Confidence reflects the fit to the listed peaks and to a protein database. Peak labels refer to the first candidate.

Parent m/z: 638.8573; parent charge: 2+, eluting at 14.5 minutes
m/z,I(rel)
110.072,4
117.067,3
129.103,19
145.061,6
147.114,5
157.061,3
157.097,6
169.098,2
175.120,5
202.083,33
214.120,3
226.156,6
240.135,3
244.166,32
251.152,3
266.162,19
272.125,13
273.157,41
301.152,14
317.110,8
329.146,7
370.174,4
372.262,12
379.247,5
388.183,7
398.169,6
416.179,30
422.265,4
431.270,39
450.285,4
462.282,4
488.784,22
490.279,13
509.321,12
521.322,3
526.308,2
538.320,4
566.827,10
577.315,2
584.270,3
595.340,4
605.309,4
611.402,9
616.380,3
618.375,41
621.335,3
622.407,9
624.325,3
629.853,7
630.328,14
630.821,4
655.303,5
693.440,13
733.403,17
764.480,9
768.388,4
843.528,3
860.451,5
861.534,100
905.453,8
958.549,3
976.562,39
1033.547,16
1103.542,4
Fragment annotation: 110.072: immonium H; 117.067: a2+; 129.103: y1-H2O+; 145.061: b2+; 147.114: y1+; 157.097: int(GV); 169.098: int(PA); 202.083: b3+; 214.120: int(GGV); 226.156: y2-H2O+; 240.135: int(PAA); 244.166: y2+; 251.152: int(LH); 266.162: int(HK); 272.125: int(GVD); 273.157: a4+; 301.152: b4+; 329.146: int(GGVD); 372.262: y3+; 379.247: int(LHK); 388.183: a5+; 398.169: b5-H2O+; 416.179: b5+; 431.270: y8++; 450.285: int(ALHK); 488.784: y9++; 490.279: int(PAALH); 509.321: y4+; 538.320: y10++; 566.827: y11++; 584.270: b7+; 595.340: y12++; 618.375: int(PAALHK); 622.407: y5+; 629.853: p-H2O++; 655.303: b8+; 693.440: y6+; 764.480: y7+; 768.388: b9+; 861.534: y8+; 905.453: b10+; 958.549: y9-H2O+; 976.562: y9+; 1033.547: b11+
Hits:
  SGGVDPAALHKPK (99%)
Modifications: none | Error: +5.1 ppm | Share of listed intensity explained: 86% | Cleavages seen: 12 of 12 | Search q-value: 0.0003 | Specificity: one end was not made by the enzyme | Order not shown by the fragments: none

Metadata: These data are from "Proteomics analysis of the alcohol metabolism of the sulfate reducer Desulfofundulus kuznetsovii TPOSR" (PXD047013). Sample organism: Desulfofundulus sp. TPOSR. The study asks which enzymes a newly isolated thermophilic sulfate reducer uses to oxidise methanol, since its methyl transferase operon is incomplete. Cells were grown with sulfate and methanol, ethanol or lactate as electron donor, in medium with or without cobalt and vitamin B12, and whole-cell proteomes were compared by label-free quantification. Sample conditions: strain: TPOSR (DSM 110707); genome: GCF_011393055.1; material: cells; treatment: lactate (20 mM) as electron donor; time: mid-exponential phase. Digestion was done with trypsin. Peptides were fragmented with HCD and the spectra were recorded on Orbitrap Exploris 480.